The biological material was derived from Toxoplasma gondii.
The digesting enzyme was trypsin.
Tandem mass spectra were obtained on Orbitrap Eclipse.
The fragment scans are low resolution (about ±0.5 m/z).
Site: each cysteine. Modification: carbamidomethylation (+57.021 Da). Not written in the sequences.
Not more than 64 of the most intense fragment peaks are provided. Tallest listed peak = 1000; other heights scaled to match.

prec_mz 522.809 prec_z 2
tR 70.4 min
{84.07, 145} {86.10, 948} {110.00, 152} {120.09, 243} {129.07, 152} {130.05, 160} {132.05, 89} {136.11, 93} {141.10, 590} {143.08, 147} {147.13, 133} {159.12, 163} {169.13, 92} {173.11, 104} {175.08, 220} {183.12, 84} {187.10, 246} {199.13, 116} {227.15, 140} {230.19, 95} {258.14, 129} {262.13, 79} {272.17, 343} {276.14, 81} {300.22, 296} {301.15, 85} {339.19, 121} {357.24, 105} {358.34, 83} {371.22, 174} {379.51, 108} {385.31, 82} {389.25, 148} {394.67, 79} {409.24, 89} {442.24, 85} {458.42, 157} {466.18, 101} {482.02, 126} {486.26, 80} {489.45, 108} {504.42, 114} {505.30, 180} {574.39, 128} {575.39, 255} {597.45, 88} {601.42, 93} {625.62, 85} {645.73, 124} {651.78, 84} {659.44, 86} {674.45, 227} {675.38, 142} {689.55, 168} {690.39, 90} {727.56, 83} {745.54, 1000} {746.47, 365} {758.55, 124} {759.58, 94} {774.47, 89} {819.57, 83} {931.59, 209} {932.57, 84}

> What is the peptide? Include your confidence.
LWAVSVLEK 99%

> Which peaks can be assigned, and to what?
147.13: y1; 276.14: y2; 389.25: y3; 575.39: y5; 674.45: y6; 745.54: y7; 931.59: y8; 300.22: b2; 371.22: b3; 258.14: y2-H2O; 272.17: a2; 159.12: imm(W); 746.47: y7 M+1; 932.57: y8 M+1

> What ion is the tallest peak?
The peak at m/z 745.54 is assigned to y7, which represents the last 7 residues (AVSVLEK), charge 1+.